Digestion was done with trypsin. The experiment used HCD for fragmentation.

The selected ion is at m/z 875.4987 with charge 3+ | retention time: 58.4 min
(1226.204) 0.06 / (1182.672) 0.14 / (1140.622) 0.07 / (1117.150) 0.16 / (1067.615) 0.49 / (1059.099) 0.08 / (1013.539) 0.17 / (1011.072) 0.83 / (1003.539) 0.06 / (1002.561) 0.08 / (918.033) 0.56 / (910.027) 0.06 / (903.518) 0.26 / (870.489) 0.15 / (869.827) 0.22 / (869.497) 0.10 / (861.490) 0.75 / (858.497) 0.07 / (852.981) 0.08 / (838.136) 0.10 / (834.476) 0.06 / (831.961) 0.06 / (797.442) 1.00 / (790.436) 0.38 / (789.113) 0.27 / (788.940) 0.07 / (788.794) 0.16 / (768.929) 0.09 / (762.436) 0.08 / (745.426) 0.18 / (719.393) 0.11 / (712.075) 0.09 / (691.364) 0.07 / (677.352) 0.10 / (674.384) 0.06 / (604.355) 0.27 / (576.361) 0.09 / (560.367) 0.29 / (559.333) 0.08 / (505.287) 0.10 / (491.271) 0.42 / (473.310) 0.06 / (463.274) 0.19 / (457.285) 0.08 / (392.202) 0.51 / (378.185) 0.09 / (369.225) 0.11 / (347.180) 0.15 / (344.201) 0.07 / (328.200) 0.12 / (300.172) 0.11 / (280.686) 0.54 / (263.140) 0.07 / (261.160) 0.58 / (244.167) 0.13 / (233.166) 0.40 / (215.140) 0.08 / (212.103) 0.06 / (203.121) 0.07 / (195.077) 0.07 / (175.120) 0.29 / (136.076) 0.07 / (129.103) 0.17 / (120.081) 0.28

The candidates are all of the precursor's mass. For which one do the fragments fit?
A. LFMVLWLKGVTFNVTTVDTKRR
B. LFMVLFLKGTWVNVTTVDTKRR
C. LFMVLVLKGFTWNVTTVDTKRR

A: LFMVLWLKGVTFNVTTVDTKRR.

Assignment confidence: secure
Fragment matches: 797.442: y14++ | 1011.072: y17++ | 861.490: y15++ | 261.160: b2+ | 918.033: y16++ | 280.686: y4++ | 392.202: b3+ | 1067.615: y18++ | 491.271: b4+ | 233.166: a2+ | 790.436: b6+ | 560.367: y4+ | 175.120: y1+ | 120.081: Imm-F | 604.355: b5+ | 903.518: b7+ | 869.827: prec-NH3+++ | 463.274: a4+ | 1117.150: y19++ | 1182.672: y20++ | 719.393: y12++ | 300.172: int. LW | 869.497: prec-H2O+++ | 768.929: y13++ | 378.185: int. FMV | 576.361: a5+ | 1002.561: y17-NH3++ | 852.981: y15-NH3++ | 1059.099: y18-NH3++ | 762.436: a6+ | 344.201: int. MVL